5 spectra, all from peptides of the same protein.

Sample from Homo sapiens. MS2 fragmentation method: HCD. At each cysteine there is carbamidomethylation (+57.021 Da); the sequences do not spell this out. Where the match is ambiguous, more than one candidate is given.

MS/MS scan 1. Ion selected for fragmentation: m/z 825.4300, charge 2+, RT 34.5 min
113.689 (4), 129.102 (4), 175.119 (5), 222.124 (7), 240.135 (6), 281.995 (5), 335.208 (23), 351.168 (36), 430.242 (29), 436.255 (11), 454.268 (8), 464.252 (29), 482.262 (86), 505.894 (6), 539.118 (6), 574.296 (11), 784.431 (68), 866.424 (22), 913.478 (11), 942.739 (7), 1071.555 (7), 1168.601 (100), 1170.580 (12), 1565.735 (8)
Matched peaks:
m/z 175.12: y1
m/z 222.12: b2-H2O
m/z 240.14: b2
m/z 335.21: b3-H2O
m/z 430.24: y4
m/z 454.27: a4
m/z 464.25: b4-H2O
m/z 482.26: b4
m/z 574.30: y6
m/z 784.43: y8
m/z 866.42: b8
m/z 913.48: y9
m/z 1071.56: y11
m/z 1168.60: y12
What it could be:
* [Gln->pyro-Glu]-QKLEPGTEPLGSPGTR	99%

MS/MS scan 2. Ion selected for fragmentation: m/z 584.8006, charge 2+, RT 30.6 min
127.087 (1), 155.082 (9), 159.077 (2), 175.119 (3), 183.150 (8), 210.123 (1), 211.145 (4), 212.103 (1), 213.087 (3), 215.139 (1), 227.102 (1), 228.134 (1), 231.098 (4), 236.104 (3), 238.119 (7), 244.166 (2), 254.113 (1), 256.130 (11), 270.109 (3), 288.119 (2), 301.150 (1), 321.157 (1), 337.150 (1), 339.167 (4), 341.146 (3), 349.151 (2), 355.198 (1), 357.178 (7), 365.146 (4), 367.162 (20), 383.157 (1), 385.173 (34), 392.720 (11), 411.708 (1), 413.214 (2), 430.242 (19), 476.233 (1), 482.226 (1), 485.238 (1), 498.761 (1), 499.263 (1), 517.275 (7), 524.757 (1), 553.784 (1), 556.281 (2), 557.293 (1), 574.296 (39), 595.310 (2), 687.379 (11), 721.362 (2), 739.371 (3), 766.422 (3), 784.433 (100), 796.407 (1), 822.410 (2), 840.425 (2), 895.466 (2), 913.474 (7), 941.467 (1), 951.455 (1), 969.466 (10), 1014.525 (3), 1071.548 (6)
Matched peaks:
m/z 127.09: a2
m/z 155.08: b2
m/z 159.08: int(GT)
m/z 175.12: y1
m/z 183.15: int(PL-CO)
m/z 211.15: int(PL)
m/z 213.09: int(TE-H2O)
m/z 227.10: int(EP)
m/z 228.13: a3
m/z 231.10: int(TE)
m/z 238.12: b3-H2O
m/z 256.13: b3
m/z 270.11: int(GTE-H2O)
m/z 288.12: int(GTE)
m/z 355.20: int(PLGS)
m/z 357.18: a4
m/z 367.16: b4-H2O
m/z 385.17: b4
m/z 392.72: y8²⁺
m/z 413.21: y4-NH3
m/z 430.24: y4
m/z 482.23: b5
m/z 498.76: y10-H2O²⁺
m/z 499.26: y5-H2O
m/z 517.28: y5
m/z 556.28: y6-H2O
m/z 574.30: y6
m/z 595.31: b6
m/z 687.38: y7
m/z 766.42: y8-H2O
m/z 784.43: y8
m/z 895.47: y9-H2O
m/z 913.47: y9
m/z 1014.53: y10
m/z 1071.55: y11
What it could be:
* PGTEPLGSPGTR	99%

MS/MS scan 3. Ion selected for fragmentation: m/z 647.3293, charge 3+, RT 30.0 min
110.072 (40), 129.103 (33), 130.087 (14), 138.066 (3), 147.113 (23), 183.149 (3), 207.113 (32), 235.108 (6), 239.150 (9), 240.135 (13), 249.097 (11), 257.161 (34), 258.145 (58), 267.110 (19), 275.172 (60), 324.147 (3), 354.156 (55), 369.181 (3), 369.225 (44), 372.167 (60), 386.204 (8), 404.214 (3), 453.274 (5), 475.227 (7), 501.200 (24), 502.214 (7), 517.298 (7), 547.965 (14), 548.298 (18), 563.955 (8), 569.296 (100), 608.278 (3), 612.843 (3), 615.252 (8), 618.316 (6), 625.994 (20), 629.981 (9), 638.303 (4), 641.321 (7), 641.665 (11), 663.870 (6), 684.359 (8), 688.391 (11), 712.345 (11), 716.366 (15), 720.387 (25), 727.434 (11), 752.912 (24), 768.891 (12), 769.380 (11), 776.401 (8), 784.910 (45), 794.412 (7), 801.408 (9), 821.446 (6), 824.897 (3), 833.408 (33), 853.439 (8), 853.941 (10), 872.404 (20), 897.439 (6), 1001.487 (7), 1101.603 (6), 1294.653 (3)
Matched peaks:
m/z 110.07: immonium H
m/z 129.10: y1-H2O
m/z 130.09: y1-NH3
m/z 147.11: y1
m/z 207.11: a2
m/z 235.11: b2
m/z 249.10: int(HE-H2O)
m/z 257.16: y2-H2O
m/z 258.15: y2-NH3
m/z 267.11: int(HE)
m/z 275.17: y2
m/z 354.16: b3-H2O
m/z 372.17: b3
m/z 386.20: y3-H2O
m/z 404.21: y3
m/z 453.27: int(PILE)
m/z 517.30: y4
m/z 569.30: y14³⁺
m/z 612.84: y10²⁺
m/z 615.25: b5
m/z 618.32: y15³⁺
m/z 625.99: parent-CH4SO³⁺
m/z 641.32: parent-H2O³⁺
m/z 688.39: y12-CH4SO²⁺
m/z 712.35: b12²⁺
m/z 720.39: y12²⁺
m/z 727.43: y6
m/z 752.91: y13-CH4SO²⁺
m/z 768.89: b13²⁺
m/z 776.40: y13-NH3²⁺
m/z 784.91: y13²⁺
m/z 824.90: b14-NH3²⁺
m/z 833.41: b14²⁺
m/z 853.44: y14²⁺
m/z 853.94: y14²⁺ M+1
m/z 872.40: b7
m/z 897.44: b15²⁺
What it could be:
* SFHENTRPPM[Oxidation]PILEQK	99%

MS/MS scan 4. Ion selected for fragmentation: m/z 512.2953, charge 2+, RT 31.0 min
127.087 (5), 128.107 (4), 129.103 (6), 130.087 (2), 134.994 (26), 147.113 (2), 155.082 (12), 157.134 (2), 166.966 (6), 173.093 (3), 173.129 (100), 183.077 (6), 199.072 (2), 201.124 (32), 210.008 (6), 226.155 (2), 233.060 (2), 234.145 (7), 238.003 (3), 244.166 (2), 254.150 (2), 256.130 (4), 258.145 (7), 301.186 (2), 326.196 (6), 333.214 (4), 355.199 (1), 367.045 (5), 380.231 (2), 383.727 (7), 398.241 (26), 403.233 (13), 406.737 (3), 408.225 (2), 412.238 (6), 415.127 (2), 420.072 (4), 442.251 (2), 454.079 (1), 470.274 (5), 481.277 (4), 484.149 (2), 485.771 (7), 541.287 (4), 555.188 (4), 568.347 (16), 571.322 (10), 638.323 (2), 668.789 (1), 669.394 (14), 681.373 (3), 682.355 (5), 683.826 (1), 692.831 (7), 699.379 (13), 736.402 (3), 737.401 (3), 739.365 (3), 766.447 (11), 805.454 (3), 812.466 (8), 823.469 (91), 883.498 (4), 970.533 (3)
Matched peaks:
m/z 127.09: int(GP-CO)
m/z 129.10: y1-H2O
m/z 130.09: y1-NH3
m/z 147.11: y1
m/z 155.08: int(GP)
m/z 173.13: a2
m/z 201.12: b2
m/z 226.16: y2-H2O
m/z 244.17: y2
m/z 254.15: int(VGP)
m/z 256.13: int(GPT)
m/z 258.15: b3
m/z 301.19: y3
m/z 326.20: y7-H2O²⁺
m/z 355.20: b4
m/z 380.23: y4-H2O
m/z 383.73: y8²⁺
m/z 398.24: y4
m/z 403.23: y9-H2O²⁺
m/z 412.24: y9²⁺
m/z 568.35: y6
m/z 669.39: y7
m/z 766.45: y8
m/z 805.45: y9-H2O
m/z 823.47: y9
What it could be:
* TVGPTGLPGPK	99%

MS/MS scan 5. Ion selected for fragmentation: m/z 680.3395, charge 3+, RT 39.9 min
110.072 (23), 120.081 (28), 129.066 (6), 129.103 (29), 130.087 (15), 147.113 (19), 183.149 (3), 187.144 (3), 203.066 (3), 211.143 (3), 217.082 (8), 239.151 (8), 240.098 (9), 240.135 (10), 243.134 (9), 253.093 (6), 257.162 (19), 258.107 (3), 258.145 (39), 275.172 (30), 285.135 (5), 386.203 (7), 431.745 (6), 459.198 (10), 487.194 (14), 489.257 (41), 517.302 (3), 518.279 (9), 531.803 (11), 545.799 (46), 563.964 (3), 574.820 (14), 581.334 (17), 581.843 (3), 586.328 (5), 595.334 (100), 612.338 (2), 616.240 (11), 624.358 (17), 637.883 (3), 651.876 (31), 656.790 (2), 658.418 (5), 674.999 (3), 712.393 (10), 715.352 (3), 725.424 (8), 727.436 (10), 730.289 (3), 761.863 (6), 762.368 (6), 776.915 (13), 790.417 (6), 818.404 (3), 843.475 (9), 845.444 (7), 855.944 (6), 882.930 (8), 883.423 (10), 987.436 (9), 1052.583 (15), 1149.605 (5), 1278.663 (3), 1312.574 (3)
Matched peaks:
m/z 110.07: immonium H
m/z 120.08: immonium F
m/z 129.10: y1-H2O
m/z 130.09: y1-NH3
m/z 147.11: y1
m/z 203.07: b2
m/z 257.16: y2-H2O
m/z 258.15: y2-NH3
m/z 275.17: y2
m/z 386.20: y3-H2O
m/z 459.20: a4
m/z 487.19: b4
m/z 517.30: y4
m/z 518.28: y9-NH3²⁺
m/z 563.96: y14³⁺
m/z 581.33: int(PILEQ)
m/z 616.24: b5
m/z 656.79: b11²⁺
m/z 712.39: y12²⁺
m/z 727.44: y6
m/z 730.29: b6
m/z 761.86: b13²⁺
m/z 762.37: b13²⁺ M+1
m/z 776.92: y13²⁺
m/z 818.40: b14²⁺
m/z 845.44: y14²⁺
m/z 882.93: b15²⁺
m/z 987.44: b8
m/z 1052.58: y9
m/z 1312.57: b11
What it could be:
* DSFHENTRPPMPILEQK	99%

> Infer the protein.
Collagen alpha-1(XX) chain (COL20A1, Q9P218).

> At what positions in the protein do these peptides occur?
TVGPTGLPGPK (1172-1182), DSFHENTRPPMPILEQK (1211-1227), SFHENTRPPMPILEQK (1212-1227), QKLEPGTEPLGSPGTR (1226-1241), PGTEPLGSPGTR (1230-1241).

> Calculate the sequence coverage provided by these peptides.
They account for 42 of the protein's 1284 residues (3%).